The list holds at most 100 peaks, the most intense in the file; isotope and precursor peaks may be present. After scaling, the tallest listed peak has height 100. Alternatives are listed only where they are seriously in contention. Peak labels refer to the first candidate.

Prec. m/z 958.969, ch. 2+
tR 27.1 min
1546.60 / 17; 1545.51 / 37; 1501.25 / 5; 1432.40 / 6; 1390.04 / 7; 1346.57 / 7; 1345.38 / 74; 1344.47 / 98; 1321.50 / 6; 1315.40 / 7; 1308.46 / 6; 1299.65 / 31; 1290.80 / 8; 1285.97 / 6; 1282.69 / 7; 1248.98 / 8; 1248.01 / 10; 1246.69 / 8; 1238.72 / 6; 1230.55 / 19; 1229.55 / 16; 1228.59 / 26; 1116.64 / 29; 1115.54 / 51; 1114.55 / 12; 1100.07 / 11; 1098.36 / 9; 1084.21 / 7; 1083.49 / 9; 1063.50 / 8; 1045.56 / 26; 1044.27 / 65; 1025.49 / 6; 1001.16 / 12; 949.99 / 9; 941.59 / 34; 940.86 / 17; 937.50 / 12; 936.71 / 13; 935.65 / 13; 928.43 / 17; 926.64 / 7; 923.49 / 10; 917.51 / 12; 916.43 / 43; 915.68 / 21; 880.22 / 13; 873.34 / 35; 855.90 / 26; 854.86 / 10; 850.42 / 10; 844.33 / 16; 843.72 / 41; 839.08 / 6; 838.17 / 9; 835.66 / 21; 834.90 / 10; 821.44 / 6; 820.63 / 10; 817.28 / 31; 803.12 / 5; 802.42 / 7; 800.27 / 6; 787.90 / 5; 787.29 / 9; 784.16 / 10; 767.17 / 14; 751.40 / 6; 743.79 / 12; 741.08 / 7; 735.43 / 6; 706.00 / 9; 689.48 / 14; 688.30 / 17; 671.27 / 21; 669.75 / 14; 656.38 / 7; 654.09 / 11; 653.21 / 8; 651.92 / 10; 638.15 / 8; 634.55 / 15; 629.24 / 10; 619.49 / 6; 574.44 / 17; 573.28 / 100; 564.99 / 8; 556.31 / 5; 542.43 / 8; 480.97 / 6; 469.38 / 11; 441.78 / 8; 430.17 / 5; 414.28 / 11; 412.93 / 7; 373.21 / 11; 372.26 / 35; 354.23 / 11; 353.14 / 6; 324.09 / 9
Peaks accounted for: 354.23 (y3-H2O) | 372.26 (y3) | 373.21 (y3 13C) | 556.31 (y5-NH3) | 573.28 (y5) | 574.44 (y5 13C) | 671.27 (y6-NH3 or b7-H2O) | 688.30 (y6) | 800.27 (y7-NH3) | 802.42 (b8) | 817.28 (y7) | 843.72 (y16++) | 873.34 (b9) | 916.43 (y8) | 917.51 (y8 13C) | 949.99 (precursor-H2O++) | 1083.49 (b11-NH3) | 1115.54 (y10) | 1116.64 (y10 13C) | 1228.59 (y11) | 1282.69 (y12-NH3) | 1299.65 (y12) | 1344.47 (b13) | 1345.38 (b13 13C) | 1545.51 (b15) | 1546.60 (b15 13C)
Shortlist: {"TENSGEALAKVEDSNPQK": "confident"}
Modified residues: none
Formula: C78H129N23O33
Explained intensity: 49%
Backbone bonds with an ion: 10 of 17
Protein: Thymocyte nuclear protein 1 (THYN1, Q9P016)
Organism: Homo sapiens
Residues the ladder does not order: T1-E2, N3-E6, S14-N15, P16-K18

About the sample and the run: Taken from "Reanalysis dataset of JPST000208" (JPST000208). Sample organism: Homo sapiens. Sample details: material: cultured cells; health: colorectal cancer; mixed cell lines: SW480 (non-metastatic) and SW620 (metastatic). Peptides were generated by digestion with trypsin. The mass spectrometer was LTQ Orbitrap Velos. Fragment tolerance: 0.5 m/z.